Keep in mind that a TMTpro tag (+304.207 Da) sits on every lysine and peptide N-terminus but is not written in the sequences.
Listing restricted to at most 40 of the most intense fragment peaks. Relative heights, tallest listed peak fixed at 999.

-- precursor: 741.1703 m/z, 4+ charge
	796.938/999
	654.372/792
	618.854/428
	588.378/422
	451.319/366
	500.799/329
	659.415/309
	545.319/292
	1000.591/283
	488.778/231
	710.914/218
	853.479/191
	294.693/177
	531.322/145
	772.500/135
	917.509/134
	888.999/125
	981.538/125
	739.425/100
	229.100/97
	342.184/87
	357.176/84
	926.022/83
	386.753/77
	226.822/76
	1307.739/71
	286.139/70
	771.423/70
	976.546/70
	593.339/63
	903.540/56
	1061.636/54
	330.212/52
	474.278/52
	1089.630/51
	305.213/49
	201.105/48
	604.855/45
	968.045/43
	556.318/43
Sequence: RTNVSNIFAIGDIAGQPMLAHK, probability 0.99
Modified residues: only the fixed ones; Calculated mass: 2960.6515 Da; Explained intensity: 94%; Backbone bonds with an ion: 16 of 21; Protein: Dihydrolipoyl dehydrogenase (pdhD, Q6MPR7); Residues the ladder does not order: R1-N6
Ion assignments:
	796.938/999 <b12^2>
	654.372/792 <b9^2>
	618.854/428 <b8^2>
	588.378/422 <y2>
	451.319/366 <y1>
	500.799/329 <y6^2>
	659.415/309 <y3>
	545.319/292 <b7^2>
	1000.591/283 <y6>
	488.778/231 <b6^2>
	710.914/218 <b10^2>
	853.479/191 <b13^2>
	294.693/177 <y2^2>
	531.322/145 <unassigned>
	772.500/135 <y4>
	917.509/134 <b15^2>
	888.999/125 <b14^2>
	981.538/125 <b16^2>
	739.425/100 <b11^2>
	229.100/97 <int. PM>
	342.184/87 <int. PML>
	357.176/84 <int. AIGD>
	926.022/83 <unassigned>
	386.753/77 <y4^2>
	226.822/76 <unassigned>
	1307.739/71 <b9>
	286.139/70 <int. IGD>
	771.423/70 <y12^2>
	976.546/70 <b6>
	593.339/63 <y8^2>
	903.540/56 <y5>
	1061.636/54 <a7>
	330.212/52 <y3^2>
	474.278/52 <unassigned>
	1089.630/51 <b7>
	305.213/49 <tag ion>
	201.105/48 <int. PM-CO>
	604.855/45 <unassigned>
	968.045/43 <unassigned>
	556.318/43 <y7-NH3^2>

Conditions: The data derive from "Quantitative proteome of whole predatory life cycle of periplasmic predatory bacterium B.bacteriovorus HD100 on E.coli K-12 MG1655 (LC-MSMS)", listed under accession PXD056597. Derived from Bdellovibrio bacteriovorus HD100. Recorded for this sample: strain: HD100 and K-12 MG1655; material: cell pellet; genotype: wild type; medium: Ca/HEPES buffer. For digestion, trypsin was used. Spectra from Orbitrap Fusion Lumos.